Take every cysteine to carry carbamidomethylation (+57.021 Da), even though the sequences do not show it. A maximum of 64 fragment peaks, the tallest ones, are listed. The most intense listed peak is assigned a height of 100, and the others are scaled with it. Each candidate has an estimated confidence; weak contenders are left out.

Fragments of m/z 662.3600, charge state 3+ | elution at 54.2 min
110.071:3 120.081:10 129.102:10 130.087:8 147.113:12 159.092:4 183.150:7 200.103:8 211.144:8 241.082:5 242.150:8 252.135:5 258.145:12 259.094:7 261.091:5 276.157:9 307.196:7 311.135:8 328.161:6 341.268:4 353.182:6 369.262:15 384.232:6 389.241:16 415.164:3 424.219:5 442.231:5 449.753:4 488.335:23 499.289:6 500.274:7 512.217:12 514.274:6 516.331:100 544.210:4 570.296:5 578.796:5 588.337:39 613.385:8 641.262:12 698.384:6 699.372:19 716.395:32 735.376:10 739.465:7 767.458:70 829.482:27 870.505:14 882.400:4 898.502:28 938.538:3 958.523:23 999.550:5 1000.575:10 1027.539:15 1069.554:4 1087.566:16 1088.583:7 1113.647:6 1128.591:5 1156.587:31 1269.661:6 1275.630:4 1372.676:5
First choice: RLVFPPGMEELQAQLEK
Confidence: 0.99
Monoisotopic mass: 1984.0452 Da
Bond coverage: 13 of 16
Protein match: Polyunsaturated fatty acid lipoxygenase ALOX15 (ALOX15, P16050)
Organism: Homo sapiens
Precursor neutral mass: 1984.058 Da
Order not shown by the fragments: R1-V3, A13-Q14
Fragment annotation:
F immonium 120.081
y1-H2O 129.102
y1-NH3 130.087
y1 147.113
int(QA) 200.103
int(EE-H2O) 241.082
int(LQ) 242.150
int(PPG) 252.135
y2-H2O 258.145
int(EE) 259.094
int(ME) 261.091
y2 276.157
b5²⁺ 307.196
int(QAQ) 328.161
a3 341.268
b3 369.262
b7²⁺ 384.232
y3 389.241
int(PGME) 415.164
int(ELQA) 442.231
b8²⁺ 449.753
a4 488.335
y4-H2O 499.289
y4-NH3 500.274
int(PPGME) 512.217
b9²⁺ 514.274
b4 516.331
int(PGMEE) 544.210
b10²⁺ 578.796
y5 588.337
b5 613.385
int(PPGMEE) 641.262
y6-H2O 698.384
b12²⁺ 699.372
y6 716.395
y13²⁺ 735.376
a7 739.465
b7 767.458
y7 829.482
a8 870.505
b8 898.502
y8 958.523
a9 999.550
b9 1027.539
y9-H2O 1069.554
y9 1087.566
a10 1128.591
b10 1156.587
b11 1269.661
y11 1275.630
y12 1372.676

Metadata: The sample was obtained from Homo sapiens. Which fragmentation method? HCD.